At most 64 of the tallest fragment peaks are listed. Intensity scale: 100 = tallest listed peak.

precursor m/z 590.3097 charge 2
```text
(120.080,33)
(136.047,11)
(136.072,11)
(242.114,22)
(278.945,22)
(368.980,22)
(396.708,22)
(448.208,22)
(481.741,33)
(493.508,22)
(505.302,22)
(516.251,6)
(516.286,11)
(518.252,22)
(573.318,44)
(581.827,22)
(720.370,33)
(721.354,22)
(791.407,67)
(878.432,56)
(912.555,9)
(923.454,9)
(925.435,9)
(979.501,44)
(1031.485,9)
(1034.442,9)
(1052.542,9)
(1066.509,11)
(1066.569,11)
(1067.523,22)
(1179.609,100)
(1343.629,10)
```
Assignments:
  516.286 y4
  573.318 y5 +G
  720.370 y6 +F
  791.407 y7 +A
  878.432 y8 +S
  979.501 y9 +T
  1066.509 y10 +S
  481.741 y9-NH3^2
  120.080 imm. F
Best hit: LSTSAFGQNVR (very strong)
Calculated monoisotopic mass: 1178.6044 Da; Mass error: +0.4 ppm; Share of listed intensity explained: 43%; Order not fixed by the main ion series: Q8-R11

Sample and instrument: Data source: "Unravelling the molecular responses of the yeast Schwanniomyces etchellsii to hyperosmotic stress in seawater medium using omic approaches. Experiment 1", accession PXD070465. Experimental condition: organism: Schwanniomyces etchellsii; strain: CECT 11406; material: yeast cells. Protease: trypsin. Spectra from TripleTOF 6600+.